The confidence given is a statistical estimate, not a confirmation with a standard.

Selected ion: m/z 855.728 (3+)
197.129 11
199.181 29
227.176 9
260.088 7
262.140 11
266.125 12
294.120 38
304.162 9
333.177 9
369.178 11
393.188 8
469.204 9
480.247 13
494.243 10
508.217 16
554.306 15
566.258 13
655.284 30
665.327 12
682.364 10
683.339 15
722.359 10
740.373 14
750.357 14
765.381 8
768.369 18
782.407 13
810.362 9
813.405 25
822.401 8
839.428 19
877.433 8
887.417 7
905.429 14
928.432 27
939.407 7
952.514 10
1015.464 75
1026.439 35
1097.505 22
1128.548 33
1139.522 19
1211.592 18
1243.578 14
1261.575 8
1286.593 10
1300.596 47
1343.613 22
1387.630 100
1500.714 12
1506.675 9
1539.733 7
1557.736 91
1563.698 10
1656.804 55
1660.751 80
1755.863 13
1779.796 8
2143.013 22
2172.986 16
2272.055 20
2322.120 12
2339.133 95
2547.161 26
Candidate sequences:
#1 (fo)-HQVDFIHPGYGFLSENSEFADK (85%)
Modifications: formylation on the N-terminus
Explained intensity: 34%
Cleavages seen: 17 of 21
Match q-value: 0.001
From protein: Pyruvate carboxylase 1 (PYC1, P11154)
Residues: 93-114
Residues the ladder does not order: H1-Q2, N16-E18, D21-K22
Fragment assignments:
197.129 11 none
199.181 29 none
227.176 9 none
260.088 7 none
262.140 11 y2
266.125 12 a2
294.120 38 b2
304.162 9 none
333.177 9 y3
369.178 11 none
393.188 8 b3
469.204 9 none
480.247 13 y4
494.243 10 none
508.217 16 b4
554.306 15 none
566.258 13 none
655.284 30 b5
665.327 12 none
682.364 10 none
683.339 15 none
722.359 10 none
740.373 14 a6
750.357 14 b6-H2O
765.381 8 none
768.369 18 b6
782.407 13 none
810.362 9 y7
813.405 25 none
822.401 8 none
839.428 19 none
877.433 8 a7
887.417 7 b7-H2O
905.429 14 b7
928.432 27 none
939.407 7 y8
952.514 10 none
1015.464 75 none
1026.439 35 y9
1097.505 22 none
1128.548 33 none
1139.522 19 y10
1211.592 18 none
1243.578 14 none
1261.575 8 b11-H2O
1286.593 10 y11
1300.596 47 none
1343.613 22 y12
1387.630 100 none
1500.714 12 none
1506.675 9 y13
1539.733 7 b13
1557.736 91 none
1563.698 10 y14
1656.804 55 none
1660.751 80 y15
1755.863 13 none
1779.796 8 y16-H2O
2143.013 22 none
2172.986 16 y19
2272.055 20 y20
2322.120 12 none
2339.133 95 none
2547.161 26 none

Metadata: Organism: Saccharomyces cerevisiae. Strep-Tactin affinity pull-down eluates reduced (TCEP), alkylated (IAA), S-trap tryptic digestion, OASIS desalting; nano-LC C18 (50 cm) 90 min gradient, data-dependent HCD on Orbitrap Fusion Lumos. Recorded for this sample: material: affinity pull-down eluate. Digest: trypsin. The mass spectrometer was Orbitrap Fusion Lumos. Fragment peaks have been charge-reduced to 1+ wherever their charge could be determined.